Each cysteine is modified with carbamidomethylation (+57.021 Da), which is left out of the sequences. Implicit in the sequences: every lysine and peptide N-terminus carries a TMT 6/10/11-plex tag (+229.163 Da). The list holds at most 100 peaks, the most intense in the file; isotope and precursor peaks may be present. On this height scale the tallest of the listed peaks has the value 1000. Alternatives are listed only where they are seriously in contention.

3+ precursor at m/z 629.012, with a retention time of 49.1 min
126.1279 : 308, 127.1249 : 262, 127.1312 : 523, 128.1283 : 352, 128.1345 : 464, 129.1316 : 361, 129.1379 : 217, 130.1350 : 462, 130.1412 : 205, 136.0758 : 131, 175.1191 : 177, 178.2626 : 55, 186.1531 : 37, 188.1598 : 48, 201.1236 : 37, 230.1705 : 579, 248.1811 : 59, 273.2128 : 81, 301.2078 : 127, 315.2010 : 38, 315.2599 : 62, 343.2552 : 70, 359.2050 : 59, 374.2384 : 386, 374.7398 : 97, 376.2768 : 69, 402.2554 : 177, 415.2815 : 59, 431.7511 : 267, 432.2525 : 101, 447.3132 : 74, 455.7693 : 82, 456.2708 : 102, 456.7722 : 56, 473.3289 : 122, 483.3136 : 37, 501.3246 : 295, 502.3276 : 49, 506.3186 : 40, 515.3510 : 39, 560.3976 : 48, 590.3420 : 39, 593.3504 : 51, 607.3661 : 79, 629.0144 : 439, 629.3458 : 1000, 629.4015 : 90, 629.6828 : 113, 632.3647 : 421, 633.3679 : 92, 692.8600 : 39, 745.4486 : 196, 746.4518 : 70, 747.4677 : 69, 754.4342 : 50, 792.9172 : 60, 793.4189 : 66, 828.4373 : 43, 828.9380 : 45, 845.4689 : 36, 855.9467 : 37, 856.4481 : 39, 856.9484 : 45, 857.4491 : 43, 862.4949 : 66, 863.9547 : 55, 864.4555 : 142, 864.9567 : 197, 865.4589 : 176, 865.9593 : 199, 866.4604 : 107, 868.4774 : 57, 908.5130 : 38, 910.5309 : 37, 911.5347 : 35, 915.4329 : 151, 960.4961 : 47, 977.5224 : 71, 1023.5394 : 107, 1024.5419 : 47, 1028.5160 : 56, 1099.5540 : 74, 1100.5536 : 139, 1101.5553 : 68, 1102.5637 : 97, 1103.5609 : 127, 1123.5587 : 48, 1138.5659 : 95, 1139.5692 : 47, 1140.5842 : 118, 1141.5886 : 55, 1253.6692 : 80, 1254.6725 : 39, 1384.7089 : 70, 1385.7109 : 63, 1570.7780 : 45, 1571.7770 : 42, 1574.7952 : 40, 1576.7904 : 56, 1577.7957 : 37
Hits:
1. ATVMLYDDTNKR	very strong, 99%
Mods: only the fixed ones
Chemical formula: C76[13C]8H139N19[15N]2O25S
Calculated monoisotopic mass: 1884.0181 Da
Matched intensity: 65%
Bonds covered: 9 of 11
Protein match: Vasodilator-stimulated phosphoprotein (Vasp, A0A9J7JY26)
Organism: Cricetulus griseus
Neutral mass: 1884.014 Da
Fragment ions:
ion	m/z
y1	175.1191
y4	747.4677
y4^2+	374.2384
y5	862.4949
y5^2+	431.7511
y6	977.5224
y7	1140.5842
y8	1253.6692
y9	1384.7089
y9^2+	692.8600
y11^2+	792.9172
b1	301.2078
b2	402.2554
b3	501.3246
b4	632.3647
b5	745.4486
b6	908.5130
b7	1023.5394
b8	1138.5659
y2-17	515.3510
y3-17^2+	315.2010
y5-17	845.4689
y6-17	960.4961
y7-17	1123.5587
b3-18	483.3136
a1	273.2128
a3	473.3289
parent^3+	629.0144
int TV	201.1236
immonium Y	136.0758
tag ion	230.1705
reporter	126.1279
reporter	127.1249
reporter	127.1312
reporter	128.1283
reporter	128.1345
reporter	129.1316
reporter	129.1379
reporter	130.1350
reporter	130.1412
y4^2+ iso1	374.7398
y5^2+ iso1	432.2525
b3 iso1	502.3276
b4 iso1	633.3679
b5 iso1	746.4518
y11^2+ iso1	793.4189
b7 iso1	1024.5419
b8 iso1	1139.5692
y7 iso1	1141.5886
y8 iso1	1254.6725
y9 iso1	1385.7109

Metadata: In terms of species, the sample is from Cricetulus griseus. Experimental condition: tmt channels: CHO-K1-IgG cells, CHL-YN-IgG cells, lung tissue (triplicates); fraction: 12. The proteins were cleaved with trypsin. Run on Orbitrap Fusion Lumos, fragmented with HCD.